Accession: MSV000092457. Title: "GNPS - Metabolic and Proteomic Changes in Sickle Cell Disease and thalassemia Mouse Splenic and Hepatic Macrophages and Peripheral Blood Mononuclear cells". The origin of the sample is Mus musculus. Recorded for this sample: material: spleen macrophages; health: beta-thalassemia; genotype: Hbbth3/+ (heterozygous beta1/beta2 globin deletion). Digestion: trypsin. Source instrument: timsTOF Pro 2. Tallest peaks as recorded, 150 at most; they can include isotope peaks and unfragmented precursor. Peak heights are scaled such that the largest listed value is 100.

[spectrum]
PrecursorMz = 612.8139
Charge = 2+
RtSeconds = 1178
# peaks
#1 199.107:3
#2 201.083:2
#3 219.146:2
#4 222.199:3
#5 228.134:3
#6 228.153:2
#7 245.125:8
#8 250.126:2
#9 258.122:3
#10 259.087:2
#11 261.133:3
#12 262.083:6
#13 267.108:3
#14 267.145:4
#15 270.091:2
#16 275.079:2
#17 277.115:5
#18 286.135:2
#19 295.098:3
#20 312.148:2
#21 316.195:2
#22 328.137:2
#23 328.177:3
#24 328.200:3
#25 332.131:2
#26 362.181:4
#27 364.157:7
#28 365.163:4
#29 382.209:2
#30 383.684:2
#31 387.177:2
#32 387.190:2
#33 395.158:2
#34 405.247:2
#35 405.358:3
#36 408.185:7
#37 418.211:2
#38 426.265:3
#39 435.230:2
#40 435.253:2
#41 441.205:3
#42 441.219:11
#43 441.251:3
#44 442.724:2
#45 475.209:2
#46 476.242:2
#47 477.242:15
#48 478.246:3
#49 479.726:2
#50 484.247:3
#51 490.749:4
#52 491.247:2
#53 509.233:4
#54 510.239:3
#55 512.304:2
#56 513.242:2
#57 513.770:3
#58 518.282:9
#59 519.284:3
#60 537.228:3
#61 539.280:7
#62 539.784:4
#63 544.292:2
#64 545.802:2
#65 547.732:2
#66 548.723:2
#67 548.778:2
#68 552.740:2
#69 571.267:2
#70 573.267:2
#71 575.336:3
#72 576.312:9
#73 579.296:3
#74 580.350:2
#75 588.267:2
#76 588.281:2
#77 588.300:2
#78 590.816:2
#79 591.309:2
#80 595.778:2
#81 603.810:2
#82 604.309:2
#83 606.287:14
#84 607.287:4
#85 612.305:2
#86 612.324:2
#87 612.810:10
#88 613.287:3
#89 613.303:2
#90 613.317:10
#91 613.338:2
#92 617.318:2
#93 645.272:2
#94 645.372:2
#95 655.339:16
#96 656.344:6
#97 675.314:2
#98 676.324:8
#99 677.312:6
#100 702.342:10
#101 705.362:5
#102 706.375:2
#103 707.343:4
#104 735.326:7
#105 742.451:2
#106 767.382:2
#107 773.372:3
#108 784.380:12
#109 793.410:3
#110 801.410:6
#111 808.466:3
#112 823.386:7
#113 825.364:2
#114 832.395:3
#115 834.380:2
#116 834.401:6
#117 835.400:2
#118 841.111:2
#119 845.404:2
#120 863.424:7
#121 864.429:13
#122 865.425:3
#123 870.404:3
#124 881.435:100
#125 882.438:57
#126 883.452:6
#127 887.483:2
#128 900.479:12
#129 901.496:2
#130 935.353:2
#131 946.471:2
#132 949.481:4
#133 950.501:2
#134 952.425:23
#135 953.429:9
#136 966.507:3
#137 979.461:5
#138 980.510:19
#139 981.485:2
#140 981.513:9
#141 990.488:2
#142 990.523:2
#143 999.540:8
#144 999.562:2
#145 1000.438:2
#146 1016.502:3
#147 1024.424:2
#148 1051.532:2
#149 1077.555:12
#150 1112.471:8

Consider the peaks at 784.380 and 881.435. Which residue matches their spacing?
They sit 97.055 apart, and that matches proline (P) (residue mass 97.053).

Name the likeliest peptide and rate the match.
#1 FPVPEHLEEK	almost certain

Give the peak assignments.
245.125 is b(2) | 316.195 is a(3) | 328.177 is y(5)^2+ | 364.157 is int(PEH) | 365.163 is int(PEH) M+1 | 383.684 is y(6)-18^2+ | 387.190 is y(3)-18 | 441.219 is y(7)^2+ | 441.251 is b(4) | 477.242 is int(PEHL) | 478.246 is int(PEHL) M+1 | 490.749 is y(8)^2+ | 491.247 is y(8)^2+ M+1 | 509.233 is int(EHLE) | 510.239 is int(EHLE) M+1 | 518.282 is y(4) | 519.284 is y(4) M+1 | 539.280 is y(9)^2+ | 539.784 is y(9)^2+ M+1 | 603.810 is precursor-18^2+ | 604.309 is precursor-18^2+ M+1 | 606.287 is int(PEHLE) | 607.287 is int(PEHLE) M+1 | 612.810 is precursor^2+ | 613.317 is precursor^2+ M+1 | 655.339 is y(5) | 656.344 is y(5) M+1 | 707.343 is b(6) | 735.326 is int(PEHLEE) | 784.380 is y(6) | 863.424 is y(7)-18 | 881.435 is y(7) | 882.438 is y(7) M+1 | 949.481 is b(8) | 980.510 is y(8) | 981.513 is y(8) M+1 | 1077.555 is y(9)

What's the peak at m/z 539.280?
The m/z 539.280 peak is y(9)^2+, meaning the last 9 residues (PVPEHLEEK), charge 2+.

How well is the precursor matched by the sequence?
The error is -4.4 ppm relative to the theoretical m/z of 612.8166.

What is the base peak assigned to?
The peak at m/z 881.435 is the ion y(7), which here means the last 7 residues (PEHLEEK), charge 1+.

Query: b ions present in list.
b2, b4, b6 and b8.